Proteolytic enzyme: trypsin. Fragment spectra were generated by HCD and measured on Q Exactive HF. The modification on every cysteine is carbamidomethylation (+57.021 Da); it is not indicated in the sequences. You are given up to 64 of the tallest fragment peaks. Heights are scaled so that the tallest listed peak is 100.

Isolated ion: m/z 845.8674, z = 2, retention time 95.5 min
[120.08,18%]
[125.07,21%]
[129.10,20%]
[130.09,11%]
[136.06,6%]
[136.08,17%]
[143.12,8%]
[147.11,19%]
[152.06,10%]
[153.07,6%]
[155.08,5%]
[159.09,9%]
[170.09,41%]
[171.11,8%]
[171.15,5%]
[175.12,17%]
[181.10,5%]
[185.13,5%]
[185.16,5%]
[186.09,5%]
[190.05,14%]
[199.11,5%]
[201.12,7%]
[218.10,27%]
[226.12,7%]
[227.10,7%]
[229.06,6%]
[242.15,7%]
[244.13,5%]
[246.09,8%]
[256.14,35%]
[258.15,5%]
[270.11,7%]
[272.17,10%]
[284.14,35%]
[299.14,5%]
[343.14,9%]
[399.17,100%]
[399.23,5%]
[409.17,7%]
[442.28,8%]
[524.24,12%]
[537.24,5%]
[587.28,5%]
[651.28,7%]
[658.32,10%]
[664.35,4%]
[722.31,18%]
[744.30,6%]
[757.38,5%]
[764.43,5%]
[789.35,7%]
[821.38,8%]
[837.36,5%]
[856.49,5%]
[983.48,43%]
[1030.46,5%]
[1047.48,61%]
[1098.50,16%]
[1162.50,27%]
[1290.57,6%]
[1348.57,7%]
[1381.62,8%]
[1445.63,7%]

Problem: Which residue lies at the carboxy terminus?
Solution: Lysine, i.e. K.

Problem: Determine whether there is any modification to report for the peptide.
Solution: Yes. The peptide carries the following: oxidation on M12.

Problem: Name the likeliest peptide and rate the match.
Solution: NMPWDPEVANQM[Oxidation]DK (prob. 99%)

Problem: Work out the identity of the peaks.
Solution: 399.17 = internal PWD, 1047.48 = y9, 983.48 = y9-CH4SO, 218.10 = a2, 1162.50 = y10, 129.10 = y1-H2O, 147.11 = y1, 722.31 = y6, 1098.50 = y10-CH4SO, 524.24 = y9²⁺, 130.09 = y1-NH3, 658.32 = y6-CH4SO, 159.09 = W immonium, 343.14 = b3, 246.09 = b2, 821.38 = y7, 409.17 = y3, 1348.57 = y11, 1445.63 = y12, 651.28 = y5, 229.06 = b2-NH3, 587.28 = y5-CH4SO, 244.13 = y2-H2O, 1030.46 = y9-NH3, 757.38 = y7-CH4SO, 537.24 = y4, 837.36 = precursor-NH3²⁺

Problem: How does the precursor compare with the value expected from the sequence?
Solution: Computed m/z 845.8636, giving +4.5 ppm error.